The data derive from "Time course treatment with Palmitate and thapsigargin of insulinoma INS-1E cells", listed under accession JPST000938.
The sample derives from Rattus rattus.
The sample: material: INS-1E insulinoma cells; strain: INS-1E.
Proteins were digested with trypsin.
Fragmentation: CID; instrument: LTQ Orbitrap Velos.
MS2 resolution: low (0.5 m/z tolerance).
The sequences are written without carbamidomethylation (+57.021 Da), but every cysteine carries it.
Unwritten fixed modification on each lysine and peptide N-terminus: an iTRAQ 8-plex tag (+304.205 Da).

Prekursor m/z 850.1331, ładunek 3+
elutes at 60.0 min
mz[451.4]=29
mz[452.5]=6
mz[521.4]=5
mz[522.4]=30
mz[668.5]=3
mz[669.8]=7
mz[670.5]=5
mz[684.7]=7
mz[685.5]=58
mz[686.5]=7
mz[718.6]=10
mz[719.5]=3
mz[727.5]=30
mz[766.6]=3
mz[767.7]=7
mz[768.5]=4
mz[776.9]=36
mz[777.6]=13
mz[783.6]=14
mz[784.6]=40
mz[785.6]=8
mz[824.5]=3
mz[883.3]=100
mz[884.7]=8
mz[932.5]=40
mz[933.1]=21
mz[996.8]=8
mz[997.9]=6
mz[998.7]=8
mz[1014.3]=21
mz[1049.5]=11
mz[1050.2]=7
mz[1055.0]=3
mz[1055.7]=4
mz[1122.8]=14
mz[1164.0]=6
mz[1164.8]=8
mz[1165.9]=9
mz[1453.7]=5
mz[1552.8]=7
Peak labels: y1 451.4, y2 522.4, y3 685.5, y4 784.6, y6 996.8, b2 670.5, b3 783.6, b4 884.7, b5 998.7, b6 1055.7, b9++ 669.8, b10 1453.7, b10++ 727.5, b11 1552.8, b11++ 776.9, b13++ 883.3, b14++ 932.5, b15++ 1014.3, y3-NH3 668.5, y4-H2O 766.6, b10-H2O++ 718.6, y16++ or b16++ 1049.5, y3 iso1 686.5, y4 iso1 785.6, y6 iso1 997.9
Rank 1: FW(diox)ITNGPDADVLVVYAK 0.85
Precursor error: -2.3 ppm
Share of listed intensity explained: 81%
Bonds covered: 12 of 16
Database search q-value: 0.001
Protein match: Isovaleryl-CoA dehydrogenase, mitochondrial (Ivd, P12007)
Protein positions: 195-211